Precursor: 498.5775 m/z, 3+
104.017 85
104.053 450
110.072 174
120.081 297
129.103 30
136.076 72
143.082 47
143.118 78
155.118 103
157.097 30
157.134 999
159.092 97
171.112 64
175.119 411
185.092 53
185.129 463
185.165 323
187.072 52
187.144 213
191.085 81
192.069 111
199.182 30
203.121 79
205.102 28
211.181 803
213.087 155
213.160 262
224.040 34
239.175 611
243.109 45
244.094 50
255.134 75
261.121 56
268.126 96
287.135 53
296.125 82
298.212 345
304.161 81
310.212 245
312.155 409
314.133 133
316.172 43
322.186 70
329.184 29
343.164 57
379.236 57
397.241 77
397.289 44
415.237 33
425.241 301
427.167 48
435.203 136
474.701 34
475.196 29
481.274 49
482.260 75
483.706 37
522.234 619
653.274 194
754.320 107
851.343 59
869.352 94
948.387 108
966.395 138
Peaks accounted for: 157.134 -> a2, 522.234 -> y4, 185.129 -> b2, 104.053 -> Imm-M, 175.119 -> y1, 298.212 -> b3, 185.165 -> LV-CO internal, 213.160 -> LV internal, 653.274 -> y5, 213.087 -> PD internal, 966.395 -> y8, 435.203 -> y3, 314.133 -> PDT internal, 948.387 -> y8-H2O, 754.320 -> y6, 869.352 -> y7, 296.125 -> PDT-H2O internal, 304.161 -> y2, 851.343 -> y7-H2O, 185.092 -> PD-CO internal, 287.135 -> y2-NH3, 483.706 -> y8 2+, 474.701 -> y8-H2O 2+, 475.196 -> y8-NH3 2+
Candidates:
1. AILVMPDTMSMER [99%]
Modified residues: none
Molecular formula: C62H108N16O20S3
Monoisotopic mass: 1492.7088 Da
Precursor mass error: +1.3 ppm
Explained intensity: 52%
Bonds covered: 10 of 12
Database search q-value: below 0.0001
Protein: Cysteine synthase (cysK, P37887)
Position in protein: 91-103
Organism: Bacillus subtilis
Measured neutral mass: 1492.711 Da
Stretches of unproven order: A1-I2, V4-M5

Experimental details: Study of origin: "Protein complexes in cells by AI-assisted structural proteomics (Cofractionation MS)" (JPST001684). Biological source: Bacillus subtilis subsp. subtilis str. 168. Sample conditions: strain: 168. The proteins underwent trypsin digestion. Source instrument: Q Exactive.